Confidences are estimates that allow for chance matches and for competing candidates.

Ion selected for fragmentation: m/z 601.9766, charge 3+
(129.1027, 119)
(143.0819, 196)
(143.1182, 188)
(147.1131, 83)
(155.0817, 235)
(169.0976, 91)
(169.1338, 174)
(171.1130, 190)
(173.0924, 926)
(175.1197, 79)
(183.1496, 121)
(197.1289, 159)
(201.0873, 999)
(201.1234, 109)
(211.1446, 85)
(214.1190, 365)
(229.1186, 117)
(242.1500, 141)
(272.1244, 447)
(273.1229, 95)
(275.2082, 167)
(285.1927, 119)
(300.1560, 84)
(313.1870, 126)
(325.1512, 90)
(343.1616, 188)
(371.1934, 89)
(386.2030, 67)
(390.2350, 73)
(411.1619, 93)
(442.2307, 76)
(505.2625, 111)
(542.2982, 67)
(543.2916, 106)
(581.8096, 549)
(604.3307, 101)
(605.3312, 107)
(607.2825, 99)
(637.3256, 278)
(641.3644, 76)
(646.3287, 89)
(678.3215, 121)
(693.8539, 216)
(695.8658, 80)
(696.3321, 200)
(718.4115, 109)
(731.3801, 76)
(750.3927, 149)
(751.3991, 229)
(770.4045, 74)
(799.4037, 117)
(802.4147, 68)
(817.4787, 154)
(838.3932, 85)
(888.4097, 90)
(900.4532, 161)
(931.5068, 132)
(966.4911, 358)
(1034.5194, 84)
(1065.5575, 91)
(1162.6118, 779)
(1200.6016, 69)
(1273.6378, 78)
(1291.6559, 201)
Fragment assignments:
129.10,y1-H2O
143.08,internal-AA
143.12,internal-AV-CO
147.11,y1
169.13,internal-PV-CO
171.11,internal-AV
173.09,a2
197.13,internal-PV
201.09,b2
201.12,internal-VE-CO
214.12,internal-AAA
229.12,internal-VE
242.15,internal-AAV
272.12,b3
273.12,b3 isotope
275.21,y2
300.16,internal-AVE
313.19,internal-AAAV
325.15,b4-H2O
343.16,b4
371.19,internal-AAVE
390.24,y3
505.26,y4
581.81,y10++
604.33,y5
637.33,y11-H2O++
646.33,y11++
695.87,y12++
731.38,y13++
751.40,y6
802.41,y15++
966.49,y8
1065.56,y9
1162.61,y10
1200.60,b12
1273.64,y11-H2O
1291.66,y11
Interpretation: AEAAAVEPVSQFVDDKK (very strong, 99%)
Modified residues: none | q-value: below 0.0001 | From protein: Polymer-forming cytoskeletal protein (GPY51_04770, A0A6L9JKJ5) | Protein's organism: Photorhabdus laumondii | Residues the ladder does not order: A1-E2, S10-Q11

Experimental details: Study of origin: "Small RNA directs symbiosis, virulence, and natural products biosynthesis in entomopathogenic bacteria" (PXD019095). The material is from Photorhabdus laumondii. Digestion of the proteins employed trypsin. Spectra were acquired on Q Exactive.